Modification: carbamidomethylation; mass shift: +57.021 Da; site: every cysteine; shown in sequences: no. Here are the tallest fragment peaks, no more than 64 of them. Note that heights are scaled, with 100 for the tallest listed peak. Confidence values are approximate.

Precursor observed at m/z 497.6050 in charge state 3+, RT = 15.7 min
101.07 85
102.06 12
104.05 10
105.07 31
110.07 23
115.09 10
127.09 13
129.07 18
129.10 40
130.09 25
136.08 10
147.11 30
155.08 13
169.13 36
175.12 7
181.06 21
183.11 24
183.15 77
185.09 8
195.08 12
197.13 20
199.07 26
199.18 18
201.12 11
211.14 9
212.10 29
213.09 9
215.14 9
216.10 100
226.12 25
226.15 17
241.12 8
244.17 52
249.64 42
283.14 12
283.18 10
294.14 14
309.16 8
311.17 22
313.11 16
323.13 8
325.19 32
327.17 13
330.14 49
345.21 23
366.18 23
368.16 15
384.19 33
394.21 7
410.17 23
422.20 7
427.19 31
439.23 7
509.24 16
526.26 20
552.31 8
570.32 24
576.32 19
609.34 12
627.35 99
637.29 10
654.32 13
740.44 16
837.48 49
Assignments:
- 147.11: y1 +K
- 244.17: y2 +P
- 345.21: y3 +T
- 570.32: y5 +PQ
- 627.35: y6 +G
- 740.44: y7 +I
- 837.48: y8 +P
- 216.10: b2 +SQ
- 330.14: b3 +N
- 427.19: b4 +P
- 526.26: b5 +V
- 654.32: b6 +Q
- 129.10: y1-H2O
- 130.09: y1-NH3
- 226.15: y2-H2O
- 552.31: y5-H2O
- 609.34: y6-H2O
- 199.07: b2-NH3
- 313.11: b3-NH3
- 410.17: b4-NH3
- 509.24: b5-NH3
- 637.29: b6-NH3
- 127.09: int GP-CO
- 155.08: int GP
- 169.13: int PV-CO
- 183.15: int PI-CO
- 197.13: int PV
- 211.14: int PI
- 212.10: int NP
- 226.12: int QP
- 283.14: int GPQ
- 309.16: int PQT-H2O
- 311.17: int NPV
- 325.19: int PVQ
- 327.17: int PQT
- 384.19: int GPQT
- 439.23: int QNPV
- 101.07: imm(Q)
Top candidate: SQNPVQPIGPQTPK
P(correct): 99%
Alternatives: none
Modifications: none | Molecular formula: C65H107N19O21 | Theoretical neutral mass: 1489.7889 Da | Error: +2.9 ppm | Bonds covered: 11 of 13 | Precursor neutral mass: 1489.793 Da | Stretches of unproven order: S1-Q2, P10-Q11

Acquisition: The biological source of the sample is Homo sapiens. Proteolytic enzyme: trypsin. Fragment ions were generated by HCD.